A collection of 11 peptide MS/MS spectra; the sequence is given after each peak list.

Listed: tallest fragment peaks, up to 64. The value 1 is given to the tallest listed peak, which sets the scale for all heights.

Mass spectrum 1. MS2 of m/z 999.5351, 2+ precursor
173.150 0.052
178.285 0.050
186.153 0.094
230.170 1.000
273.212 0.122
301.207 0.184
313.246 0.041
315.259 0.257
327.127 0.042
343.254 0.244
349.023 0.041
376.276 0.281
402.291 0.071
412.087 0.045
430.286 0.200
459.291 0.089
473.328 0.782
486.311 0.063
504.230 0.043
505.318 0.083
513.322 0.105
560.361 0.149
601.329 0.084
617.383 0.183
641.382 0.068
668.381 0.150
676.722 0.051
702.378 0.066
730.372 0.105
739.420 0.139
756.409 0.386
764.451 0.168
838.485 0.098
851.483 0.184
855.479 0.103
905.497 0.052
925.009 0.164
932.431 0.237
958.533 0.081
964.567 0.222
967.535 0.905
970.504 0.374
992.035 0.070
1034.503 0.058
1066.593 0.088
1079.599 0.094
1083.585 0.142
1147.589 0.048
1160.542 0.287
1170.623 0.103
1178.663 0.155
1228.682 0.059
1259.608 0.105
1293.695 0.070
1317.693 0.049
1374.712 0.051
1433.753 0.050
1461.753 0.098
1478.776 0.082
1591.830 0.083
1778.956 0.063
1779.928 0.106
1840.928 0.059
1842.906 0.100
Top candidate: (tmt)-ISM(ox)QDVDLSFGSPK(tmt) [confident, 99%]
Formula: C82[13C]8H146N18[15N]2O28S
Calculated mass: 1997.0545 Da
Error: +0.6 ppm
Bond coverage: 12 of 13
Assignments: {"230.170": "tag ion", "315.259": "a1", "343.254": "b1", "376.276": "y1", "402.291": "a2", "430.286": "b2", "473.328": "y2", "513.322": "b3-CH4SO", "560.361": "y3", "617.383": "y4", "641.382": "b4-CH4SO", "702.378": "y11-H2O(2+)", "756.409": "b5-CH4SO", "764.451": "y5", "851.483": "y6", "855.479": "b6-CH4SO", "964.567": "y7", "967.535": "prec-CH4SO(2+)", "970.504": "b7-CH4SO", "1034.503": "b7", "1079.599": "y8", "1083.585": "b8-CH4SO", "1147.589": "b8", "1170.623": "b9-CH4SO", "1178.663": "y9", "1293.695": "y10", "1317.693": "b10-CH4SO", "1374.712": "b11-CH4SO"}

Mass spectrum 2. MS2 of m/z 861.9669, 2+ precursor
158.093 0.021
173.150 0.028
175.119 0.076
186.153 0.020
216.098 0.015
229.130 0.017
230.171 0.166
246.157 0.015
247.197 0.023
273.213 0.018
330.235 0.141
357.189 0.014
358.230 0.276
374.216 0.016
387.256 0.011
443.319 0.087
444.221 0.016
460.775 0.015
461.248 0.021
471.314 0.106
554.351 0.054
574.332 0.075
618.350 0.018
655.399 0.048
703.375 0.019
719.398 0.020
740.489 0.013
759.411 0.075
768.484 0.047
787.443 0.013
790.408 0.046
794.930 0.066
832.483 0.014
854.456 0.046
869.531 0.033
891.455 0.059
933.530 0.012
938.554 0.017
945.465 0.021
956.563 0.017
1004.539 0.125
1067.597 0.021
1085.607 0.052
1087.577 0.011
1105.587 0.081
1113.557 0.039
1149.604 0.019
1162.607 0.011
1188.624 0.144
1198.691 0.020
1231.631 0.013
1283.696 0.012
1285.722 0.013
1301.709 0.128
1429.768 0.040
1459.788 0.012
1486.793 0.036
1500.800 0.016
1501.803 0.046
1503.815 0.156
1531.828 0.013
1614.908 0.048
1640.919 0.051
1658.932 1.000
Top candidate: (tmt)-QLM(ox)TLTSELSQAR [confident, 99%]
Formula: C69[13C]4H128N19[15N]O25S
Calculated mass: 1721.9185 Da
Error: +0.4 ppm
Bond coverage: 12 of 12
Source protein: Ezrin (EZR, A0A8C0NG72)
Position in protein: 530-542
Assignments: {"158.093": "y1-NH3", "175.119": "y1", "229.130": "y2-NH3", "230.171": "tag ion", "246.157": "y2", "330.235": "a1", "357.189": "y3-NH3", "358.230": "b1", "374.216": "y3", "443.319": "a2", "444.221": "y4-NH3", "461.248": "y4", "471.314": "b2", "554.351": "b3-CH4SO", "574.332": "y5", "618.350": "b3", "655.399": "b4-CH4SO", "703.375": "y6", "719.398": "b4", "768.484": "b5-CH4SO", "790.408": "y7", "832.483": "b5", "869.531": "b6-CH4SO", "891.455": "y8", "933.530": "b6", "956.563": "b7-CH4SO", "1004.539": "y9", "1085.607": "b8-CH4SO", "1087.577": "y10-H2O", "1105.587": "y10", "1149.604": "b8", "1188.624": "y11-CH4SO", "1198.691": "b9-CH4SO", "1285.722": "b10-CH4SO", "1301.709": "y12-CH4SO"}

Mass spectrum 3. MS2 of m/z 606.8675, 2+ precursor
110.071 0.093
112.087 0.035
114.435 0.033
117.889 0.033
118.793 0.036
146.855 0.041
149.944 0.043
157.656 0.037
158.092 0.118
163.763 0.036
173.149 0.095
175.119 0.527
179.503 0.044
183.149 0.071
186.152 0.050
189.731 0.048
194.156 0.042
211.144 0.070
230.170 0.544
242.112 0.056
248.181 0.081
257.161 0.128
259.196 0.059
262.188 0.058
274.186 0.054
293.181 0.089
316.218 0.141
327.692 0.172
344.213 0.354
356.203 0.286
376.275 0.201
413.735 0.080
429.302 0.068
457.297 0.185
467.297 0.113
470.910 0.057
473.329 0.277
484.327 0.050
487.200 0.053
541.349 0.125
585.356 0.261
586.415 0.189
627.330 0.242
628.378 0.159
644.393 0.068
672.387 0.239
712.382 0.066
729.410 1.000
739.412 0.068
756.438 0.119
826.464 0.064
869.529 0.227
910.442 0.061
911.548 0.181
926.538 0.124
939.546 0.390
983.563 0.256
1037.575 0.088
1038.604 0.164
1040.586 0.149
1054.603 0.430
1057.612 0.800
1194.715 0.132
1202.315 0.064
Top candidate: (tmt)-GGLQSGPLVR [confident, 99%]
Formula: C50[13C]4H94N15[15N]O15
Calculated mass: 1211.7189 Da
Error: +1.3 ppm
Bond coverage: 9 of 9
Source protein: ubiquitinyl hydrolase 1 (USP43, A0A8I3MPN8)
Position in protein: 801-810
Assignments: {"112.087": "Imm-R-NH3", "158.092": "y1-NH3", "175.119": "y1", "183.149": "internal-PL-CO", "211.144": "internal-PL", "230.170": "tag ion", "242.112": "internal-SGP", "257.161": "y2-NH3", "259.196": "a1", "274.186": "y2", "316.218": "a2", "344.213": "b2", "429.302": "a3", "457.297": "b3", "467.297": "y4-NH3", "484.327": "y4", "541.349": "y5", "585.356": "b4", "628.378": "y6", "644.393": "a5", "672.387": "b5", "712.382": "b6-NH3", "729.410": "b6", "739.412": "y7-NH3", "756.438": "y7", "826.464": "b7", "869.529": "y8", "911.548": "a8", "926.538": "y9", "939.546": "b8", "1038.604": "b9"}

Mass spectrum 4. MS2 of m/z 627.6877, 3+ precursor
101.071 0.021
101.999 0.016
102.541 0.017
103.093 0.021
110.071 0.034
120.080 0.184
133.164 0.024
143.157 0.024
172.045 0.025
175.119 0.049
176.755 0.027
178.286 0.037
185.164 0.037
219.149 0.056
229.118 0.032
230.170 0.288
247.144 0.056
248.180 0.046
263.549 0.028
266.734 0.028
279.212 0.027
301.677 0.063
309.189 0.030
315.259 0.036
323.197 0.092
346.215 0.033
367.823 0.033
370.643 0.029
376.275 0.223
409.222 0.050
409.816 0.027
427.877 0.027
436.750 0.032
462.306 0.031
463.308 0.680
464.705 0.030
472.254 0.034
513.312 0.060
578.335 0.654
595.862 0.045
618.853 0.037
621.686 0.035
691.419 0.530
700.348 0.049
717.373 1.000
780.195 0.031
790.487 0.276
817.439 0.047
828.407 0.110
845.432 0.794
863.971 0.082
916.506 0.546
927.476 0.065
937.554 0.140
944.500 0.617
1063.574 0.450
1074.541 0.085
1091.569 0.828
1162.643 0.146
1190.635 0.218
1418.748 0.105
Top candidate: (tmt)-RSEDQVFVIDSK(tmt) [confident, 99%]
Formula: C77[13C]8H139N19[15N]2O26
Calculated mass: 1880.0409 Da
Error: +0.2 ppm
Bond coverage: 9 of 11
Source protein: Semaphorin-3C (SEMA3C, A0A8C0MSG3)
Position in protein: 147-158
Assignments: {"101.071": "Imm-Q", "120.080": "Imm-F", "219.149": "internal-VF-CO", "229.118": "internal-ID", "230.170": "tag ion", "247.144": "internal-VF", "301.677": "b3(2+)", "346.215": "y4(2+)", "376.275": "y1", "463.308": "y2", "578.335": "y3", "621.686": "prec-H2O(3+)", "691.419": "y4", "700.348": "b4-NH3", "717.373": "b4", "790.487": "y5", "817.439": "a5", "828.407": "b5-NH3", "845.432": "b5", "916.506": "a6", "927.476": "b6-NH3", "937.554": "y6", "944.500": "b6", "1063.574": "a7", "1074.541": "b7-NH3", "1091.569": "b7", "1162.643": "a8", "1190.635": "b8", "1418.748": "b10"}

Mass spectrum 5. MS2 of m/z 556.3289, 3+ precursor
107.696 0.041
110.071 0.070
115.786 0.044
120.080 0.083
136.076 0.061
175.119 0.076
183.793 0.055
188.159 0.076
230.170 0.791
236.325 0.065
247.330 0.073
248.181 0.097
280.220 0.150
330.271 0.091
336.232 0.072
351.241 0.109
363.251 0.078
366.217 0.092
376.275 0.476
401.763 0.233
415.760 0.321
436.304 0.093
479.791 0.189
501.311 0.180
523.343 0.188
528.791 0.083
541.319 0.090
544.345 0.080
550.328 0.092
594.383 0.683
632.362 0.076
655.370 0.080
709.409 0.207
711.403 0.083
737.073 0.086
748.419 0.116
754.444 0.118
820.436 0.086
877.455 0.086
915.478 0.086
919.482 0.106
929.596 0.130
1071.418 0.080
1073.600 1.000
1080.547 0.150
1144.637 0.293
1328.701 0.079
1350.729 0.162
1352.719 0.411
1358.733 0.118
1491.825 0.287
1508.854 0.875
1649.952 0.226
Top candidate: (tmt)-K(tmt)NEQDAFK(tmt) [confident, 99%]
Formula: C66[13C]12H126N15[15N]3O21
Calculated mass: 1665.9659 Da
Error: -0.6 ppm
Bond coverage: 7 of 7
Source protein: procollagen-proline 4-dioxygenase (P4HA2, A0A8C0N6E8)
Position in protein: 436-443
Assignments: {"120.080": "Imm-F", "230.170": "tag ion", "351.241": "b2(2+)", "376.275": "y1", "415.760": "b3(2+)", "479.791": "b4(2+)", "523.343": "y2", "528.791": "b5-NH3(2+)", "550.328": "prec-H2O(3+)", "594.383": "y3", "709.409": "y4", "820.436": "y5-NH3", "1073.600": "b5", "1080.547": "y7", "1144.637": "b6"}

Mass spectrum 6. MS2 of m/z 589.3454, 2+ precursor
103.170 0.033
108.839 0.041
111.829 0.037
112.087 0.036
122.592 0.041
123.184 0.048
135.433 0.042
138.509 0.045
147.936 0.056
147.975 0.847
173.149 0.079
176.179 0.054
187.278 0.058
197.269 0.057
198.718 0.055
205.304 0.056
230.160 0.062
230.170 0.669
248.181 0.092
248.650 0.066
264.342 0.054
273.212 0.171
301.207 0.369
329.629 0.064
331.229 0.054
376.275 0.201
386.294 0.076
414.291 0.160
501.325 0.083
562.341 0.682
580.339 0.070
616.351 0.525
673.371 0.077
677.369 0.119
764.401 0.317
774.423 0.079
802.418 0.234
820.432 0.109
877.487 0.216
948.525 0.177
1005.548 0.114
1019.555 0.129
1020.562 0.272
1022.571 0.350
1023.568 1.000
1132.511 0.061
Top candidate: (tmt)-ALSDGEK(tmt) [confident, 99%]
Formula: C45[13C]8H90N10[15N]2O17
Calculated mass: 1176.6756 Da
Error: +0.6 ppm
Bond coverage: 6 of 6
Assignments: {"230.170": "tag ion", "273.212": "a1", "301.207": "b1", "376.275": "y1", "386.294": "a2", "414.291": "b2", "501.325": "b3", "562.341": "y3", "580.339": "prec-H2O(2+)", "616.351": "b4", "673.371": "b5", "677.369": "y4", "764.401": "y5", "774.423": "a6", "802.418": "b6", "877.487": "y6"}

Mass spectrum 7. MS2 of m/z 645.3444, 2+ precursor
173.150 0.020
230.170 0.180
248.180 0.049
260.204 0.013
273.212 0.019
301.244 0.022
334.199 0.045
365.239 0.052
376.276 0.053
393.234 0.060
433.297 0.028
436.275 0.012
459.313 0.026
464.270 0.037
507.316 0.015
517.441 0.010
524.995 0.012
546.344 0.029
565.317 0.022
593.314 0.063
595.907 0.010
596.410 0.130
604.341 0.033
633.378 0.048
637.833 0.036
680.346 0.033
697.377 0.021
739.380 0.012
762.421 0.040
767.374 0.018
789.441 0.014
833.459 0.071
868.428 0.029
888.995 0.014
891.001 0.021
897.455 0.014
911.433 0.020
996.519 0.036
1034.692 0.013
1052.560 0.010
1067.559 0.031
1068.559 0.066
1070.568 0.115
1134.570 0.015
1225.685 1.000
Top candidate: (tmt)-YAESSM(ox)K(tmt) [fairly confident, 90%]
Formula: C50[13C]8H94N10[15N]2O18S
Calculated mass: 1288.6739 Da
Error: +0.3 ppm
Bond coverage: 6 of 6
Source protein: Rab-like protein 6 (RABL6, A0A8C0YXE5)
Position in protein: 240-246
Assignments: {"230.170": "tag ion", "365.239": "a1", "376.276": "y1", "393.234": "b1", "436.275": "a2", "459.313": "y2-CH4SO", "464.270": "b2", "546.344": "y3-CH4SO", "565.317": "a3", "593.314": "b3", "633.378": "y4-CH4SO", "680.346": "b4", "697.377": "y4", "739.380": "a5", "762.421": "y5-CH4SO", "767.374": "b5", "833.459": "y6-CH4SO", "897.455": "y6"}

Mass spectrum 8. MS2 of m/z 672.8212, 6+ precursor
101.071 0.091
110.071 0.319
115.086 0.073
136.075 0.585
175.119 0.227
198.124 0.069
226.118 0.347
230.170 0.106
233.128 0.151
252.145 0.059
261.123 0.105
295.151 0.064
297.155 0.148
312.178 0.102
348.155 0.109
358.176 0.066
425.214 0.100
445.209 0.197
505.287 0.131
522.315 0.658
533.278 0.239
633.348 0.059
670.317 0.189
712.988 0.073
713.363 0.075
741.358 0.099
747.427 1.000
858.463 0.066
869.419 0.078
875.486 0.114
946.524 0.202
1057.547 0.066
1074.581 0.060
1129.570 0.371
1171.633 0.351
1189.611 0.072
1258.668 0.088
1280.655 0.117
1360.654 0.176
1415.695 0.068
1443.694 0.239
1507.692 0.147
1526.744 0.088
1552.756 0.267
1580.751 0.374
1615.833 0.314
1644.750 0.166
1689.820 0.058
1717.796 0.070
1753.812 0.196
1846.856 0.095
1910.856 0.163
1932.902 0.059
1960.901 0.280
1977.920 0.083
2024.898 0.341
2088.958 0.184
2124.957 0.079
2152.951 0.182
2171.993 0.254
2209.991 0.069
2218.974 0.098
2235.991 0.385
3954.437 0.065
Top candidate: (tmt)-SSEPVREDSSGM(ox)HHENQTYPPYSPQAQPQPIHR [confident, 99%]
Formula: C169[13C]4H260N51[15N]O58S
Calculated mass: 4030.8819 Da
Error: +0.4 ppm
Bond coverage: 18 of 32
Source protein: Tight junction protein 1 (TJP1, O97758)
Position in protein: 876-908
Assignments: {"101.071": "Imm-Q", "110.071": "Imm-H", "136.075": "Imm-Y", "175.119": "y1", "198.124": "internal-PQ-CO", "226.118": "internal-PQ", "230.170": "tag ion", "233.128": "internal-YP-CO", "261.123": "internal-YP", "295.151": "y2-NH3", "297.155": "internal-PQA", "312.178": "y2", "348.155": "internal-PYS", "358.176": "internal-YPP", "425.214": "internal-PQAQ", "445.209": "internal-PPYS", "505.287": "a3", "522.315": "y4", "533.278": "b3", "633.348": "y5-NH3", "670.317": "internal-PPYSPQ", "747.427": "y6", "858.463": "y7-NH3", "875.486": "y7", "946.524": "y8", "1057.547": "y9-NH3", "1074.581": "y9", "1129.570": "b8", "1171.633": "y10", "1258.668": "y11", "1360.654": "b11", "1443.694": "b12-CH4SO", "1507.692": "b12", "1580.751": "b13-CH4SO", "1615.833": "y14", "1644.750": "b13", "1846.856": "b15-CH4SO", "1910.856": "b15", "1960.901": "b16-CH4SO", "2024.898": "b16", "2088.958": "b17-CH4SO", "2124.957": "a17", "2152.951": "b17", "2235.991": "b18-H2O"}

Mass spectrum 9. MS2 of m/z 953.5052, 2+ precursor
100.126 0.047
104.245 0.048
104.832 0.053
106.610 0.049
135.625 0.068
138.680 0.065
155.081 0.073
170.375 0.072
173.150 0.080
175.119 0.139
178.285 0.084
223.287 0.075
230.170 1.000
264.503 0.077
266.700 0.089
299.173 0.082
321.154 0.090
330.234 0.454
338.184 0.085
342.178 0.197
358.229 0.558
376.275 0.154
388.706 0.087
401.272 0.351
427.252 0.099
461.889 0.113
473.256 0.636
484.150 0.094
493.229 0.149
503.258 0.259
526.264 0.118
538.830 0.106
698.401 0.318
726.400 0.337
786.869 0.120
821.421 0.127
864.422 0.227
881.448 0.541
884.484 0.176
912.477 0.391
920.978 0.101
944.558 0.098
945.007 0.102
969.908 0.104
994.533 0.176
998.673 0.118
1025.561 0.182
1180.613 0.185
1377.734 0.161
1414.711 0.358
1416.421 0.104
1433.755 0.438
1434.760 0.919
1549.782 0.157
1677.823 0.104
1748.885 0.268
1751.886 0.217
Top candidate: (tmt)-QDGPVWLPGPSPSPSR [fairly confident, 90%]
Formula: C83[13C]4H133N22[15N]O25
Calculated mass: 1904.9948 Da
Error: +0.6 ppm
Bond coverage: 6 of 15
Assignments: {"155.081": "internal-GP", "175.119": "y1", "230.170": "tag ion", "330.234": "a1", "342.178": "y3-NH3", "358.229": "b1", "473.256": "b2", "526.264": "y5-NH3", "698.401": "a5", "726.400": "b5", "864.422": "y9-NH3", "881.448": "y9", "884.484": "a6", "912.477": "b6", "994.533": "y10", "1025.561": "b7", "1180.613": "y11", "1433.755": "y14"}

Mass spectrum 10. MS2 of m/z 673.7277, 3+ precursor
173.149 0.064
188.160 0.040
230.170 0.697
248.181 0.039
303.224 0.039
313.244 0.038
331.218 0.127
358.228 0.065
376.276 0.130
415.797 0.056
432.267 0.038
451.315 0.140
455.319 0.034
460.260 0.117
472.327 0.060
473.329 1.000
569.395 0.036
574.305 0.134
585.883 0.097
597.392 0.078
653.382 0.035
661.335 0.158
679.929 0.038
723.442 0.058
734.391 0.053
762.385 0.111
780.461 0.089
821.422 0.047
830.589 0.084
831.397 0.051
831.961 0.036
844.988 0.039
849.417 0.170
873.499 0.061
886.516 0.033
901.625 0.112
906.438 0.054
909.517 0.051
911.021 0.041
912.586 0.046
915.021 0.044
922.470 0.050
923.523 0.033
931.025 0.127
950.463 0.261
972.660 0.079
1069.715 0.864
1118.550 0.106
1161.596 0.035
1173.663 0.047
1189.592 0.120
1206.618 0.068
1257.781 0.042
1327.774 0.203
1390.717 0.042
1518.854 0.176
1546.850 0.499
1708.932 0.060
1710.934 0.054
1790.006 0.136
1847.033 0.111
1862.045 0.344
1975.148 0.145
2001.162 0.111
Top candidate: (tmt)-TENSTSTPAAK(tmt)PK(tmt) [confident, 99%]
Formula: C79[13C]12H154N19[15N]3O28
Calculated mass: 2018.1617 Da
Error: -0.2 ppm
Bond coverage: 12 of 12
Source protein: Histone H1.0 (H1-0, A0A8C0QLP7)
Position in protein: 2-14
Assignments: {"230.170": "tag ion", "303.224": "a1", "331.218": "b1", "376.276": "y1", "415.797": "y3(2+)", "432.267": "a2", "451.315": "y4(2+)", "455.319": "y2-H2O", "460.260": "b2", "473.329": "y2", "574.305": "b3", "585.883": "y7(2+)", "597.392": "internal-PAAK(tmt)", "661.335": "b4", "679.929": "y9(2+)", "723.442": "y10(2+)", "734.391": "a5", "762.385": "b5", "780.461": "y11(2+)", "821.422": "a6", "830.589": "y3", "844.988": "y12(2+)", "849.417": "b6", "901.625": "y4", "922.470": "a7", "950.463": "b7", "972.660": "y5", "1069.715": "y6", "1118.550": "b9", "1161.596": "a10", "1189.592": "b10", "1518.854": "a11", "1546.850": "b11"}

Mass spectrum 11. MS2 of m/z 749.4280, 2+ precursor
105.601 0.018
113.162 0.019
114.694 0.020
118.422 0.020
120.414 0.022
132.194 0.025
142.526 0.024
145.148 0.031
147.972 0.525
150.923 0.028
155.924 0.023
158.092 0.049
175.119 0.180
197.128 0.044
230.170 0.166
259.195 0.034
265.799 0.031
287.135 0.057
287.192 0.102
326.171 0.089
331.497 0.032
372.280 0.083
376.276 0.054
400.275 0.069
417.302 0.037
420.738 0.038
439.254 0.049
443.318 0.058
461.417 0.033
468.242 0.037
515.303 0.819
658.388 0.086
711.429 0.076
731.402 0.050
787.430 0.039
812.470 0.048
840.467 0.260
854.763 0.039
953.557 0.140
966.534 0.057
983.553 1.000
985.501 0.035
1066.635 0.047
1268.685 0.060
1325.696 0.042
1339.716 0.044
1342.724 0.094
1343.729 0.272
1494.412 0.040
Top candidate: (tmt)-GLDPVEILQER [confident, 99%]
Formula: C63[13C]4H113N16[15N]O21
Calculated mass: 1496.8401 Da
Error: +0.9 ppm
Bond coverage: 8 of 10
Assignments: {"158.092": "y1-NH3", "175.119": "y1", "197.128": "internal-PV", "230.170": "tag ion", "259.195": "a1", "287.135": "y2-NH3", "287.192": "b1", "326.171": "internal-LDP", "372.280": "a2", "400.275": "b2", "439.254": "internal-PVEI", "515.303": "b3", "658.388": "y5", "711.429": "b5", "787.430": "y6", "812.470": "a6", "840.467": "b6", "953.557": "b7", "966.534": "y8-NH3", "983.553": "y8", "1066.635": "b8"}

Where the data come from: Sample source (organism): Canis lupus familiaris. Enzyme: trypsin. The instrument in this experiment was Orbitrap Fusion Lumos.